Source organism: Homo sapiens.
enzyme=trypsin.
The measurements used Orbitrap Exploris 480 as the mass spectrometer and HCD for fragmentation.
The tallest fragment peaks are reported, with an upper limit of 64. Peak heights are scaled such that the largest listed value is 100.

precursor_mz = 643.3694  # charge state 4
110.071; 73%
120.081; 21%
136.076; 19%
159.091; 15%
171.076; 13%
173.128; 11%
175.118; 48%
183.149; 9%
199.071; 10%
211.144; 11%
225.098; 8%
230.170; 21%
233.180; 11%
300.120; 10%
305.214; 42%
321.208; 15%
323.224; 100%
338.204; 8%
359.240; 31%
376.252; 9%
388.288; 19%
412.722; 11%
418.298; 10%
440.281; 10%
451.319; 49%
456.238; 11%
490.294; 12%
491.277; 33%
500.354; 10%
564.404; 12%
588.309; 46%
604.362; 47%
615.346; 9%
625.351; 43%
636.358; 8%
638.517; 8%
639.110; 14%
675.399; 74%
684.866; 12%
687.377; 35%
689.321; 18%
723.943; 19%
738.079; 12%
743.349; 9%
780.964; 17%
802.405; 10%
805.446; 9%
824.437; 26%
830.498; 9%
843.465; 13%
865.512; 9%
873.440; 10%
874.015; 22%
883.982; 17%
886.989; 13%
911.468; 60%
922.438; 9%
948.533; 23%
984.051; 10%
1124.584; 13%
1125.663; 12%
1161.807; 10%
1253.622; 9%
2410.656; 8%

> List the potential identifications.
{"[TMTpro]-GEIAPLK[TMTpro]ENVSHVNDLAR": "near certain, 99%"}

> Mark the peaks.
110.071 is imm H; 175.118 is y1; 183.149 is internal-PL-28; 211.144 is internal-PL; 225.098 is internal-SH; 305.214 is cleaved tag; 359.240 is y3; 412.722 is y7^2; 456.238 is y8^2; 491.277 is b2; 588.309 is y5; 604.362 is b3; 639.110 is p-17^4; 675.399 is b4; 687.377 is y6; 723.943 is b8^2; 738.079 is b15^3; 780.964 is b9^2; 824.437 is y7; 830.498 is b10^2; 843.465 is y12^2; 874.015 is b11^2; 911.468 is y8; 948.533 is y14^2; 984.051 is y15^2; 1124.584 is y10; 1253.622 is y11

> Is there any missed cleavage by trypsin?
1 missed, following K7.

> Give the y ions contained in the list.
y1, y3, y5, y6, y7, y8, y10, y11, y12, y14 and y15.

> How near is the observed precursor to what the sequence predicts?
The calculated m/z comes out at 643.3691, for an error of +0.5 ppm.